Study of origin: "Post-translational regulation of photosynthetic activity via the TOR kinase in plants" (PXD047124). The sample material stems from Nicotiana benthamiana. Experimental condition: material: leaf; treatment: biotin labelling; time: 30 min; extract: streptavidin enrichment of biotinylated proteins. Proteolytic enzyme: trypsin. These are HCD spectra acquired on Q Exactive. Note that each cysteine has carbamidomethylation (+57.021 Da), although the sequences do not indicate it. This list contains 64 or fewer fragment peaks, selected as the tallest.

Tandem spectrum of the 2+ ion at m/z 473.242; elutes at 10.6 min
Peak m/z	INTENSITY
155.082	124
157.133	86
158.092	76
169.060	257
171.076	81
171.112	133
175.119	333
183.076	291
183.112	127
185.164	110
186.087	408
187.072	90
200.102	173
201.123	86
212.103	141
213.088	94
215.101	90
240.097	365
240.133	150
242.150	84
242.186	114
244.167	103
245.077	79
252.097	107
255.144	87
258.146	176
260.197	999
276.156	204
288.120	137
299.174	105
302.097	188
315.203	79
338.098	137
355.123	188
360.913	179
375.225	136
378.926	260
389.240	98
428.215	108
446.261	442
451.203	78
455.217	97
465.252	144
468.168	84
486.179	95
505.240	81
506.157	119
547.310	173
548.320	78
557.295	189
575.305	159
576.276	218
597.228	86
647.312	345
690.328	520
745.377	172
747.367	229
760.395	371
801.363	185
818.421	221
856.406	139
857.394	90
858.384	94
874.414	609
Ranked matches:
  GQLAADQSR (firm)
Modified residues: none
Formula: C37H64N14O15
Share of listed intensity explained: 19%
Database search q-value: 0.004
Precursor neutral mass: 944.469 Da
Residues whose order the peaks leave open: G1-Q2, D6-S8
Annotation: y1 (175.119); y4 (505.240); y5 (576.276); y6 (647.312); y7 (760.395); b2 (186.087); b3 (299.174); b2-NH3 (169.060); a2 (158.092)